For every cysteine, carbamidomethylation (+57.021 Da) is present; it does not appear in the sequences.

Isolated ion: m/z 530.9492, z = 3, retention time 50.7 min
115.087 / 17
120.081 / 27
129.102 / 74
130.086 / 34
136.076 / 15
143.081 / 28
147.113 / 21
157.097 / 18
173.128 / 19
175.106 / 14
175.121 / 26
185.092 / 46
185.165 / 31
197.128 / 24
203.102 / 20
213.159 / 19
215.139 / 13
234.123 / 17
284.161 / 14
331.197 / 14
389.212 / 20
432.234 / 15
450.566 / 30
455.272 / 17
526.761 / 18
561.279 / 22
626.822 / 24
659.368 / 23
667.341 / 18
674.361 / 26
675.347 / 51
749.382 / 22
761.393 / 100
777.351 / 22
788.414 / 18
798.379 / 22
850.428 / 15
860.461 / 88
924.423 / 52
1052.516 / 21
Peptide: AAVPSIKFCLDNGAK [99%]
Formula: C70H115N19O21S
Error: +1.4 ppm
Matched intensity: 41%
Bonds covered: 8 of 14
Protein's organism: Mus musculus
Observed mass: 1589.826 Da
Order taken from the database: S5-I6, C9-D11, N12-A14
Peak annotations:
mz,ion
147.113,y1
389.212,y4
777.351,y7
924.423,y8
1052.516,y9
526.761,y9++
626.822,y11++
675.347,y12++
450.566,y12+++
143.081,b2
129.102,y1-H2O
130.086,y1-NH3
115.087,a2
284.161,internal VPS
120.081,Imm-F

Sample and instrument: The biological material was derived from Mus musculus. The study examines brain proteome changes in a creatine transporter (Slc6a8) knockout mouse model of creatine transporter deficiency and the effect of intranasal dodecyl creatine ester treatment. Label-free proteomics was done on cortex, hippocampus, cerebellum, brain stem and muscle from wild-type, vehicle-treated knockout and treated knockout mice (8 per group). This run set holds vehicle-treated knockout and wild-type mice. Protease for the digest: trypsin. Note that the data were acquired on Q Exactive HF with HCD fragmentation.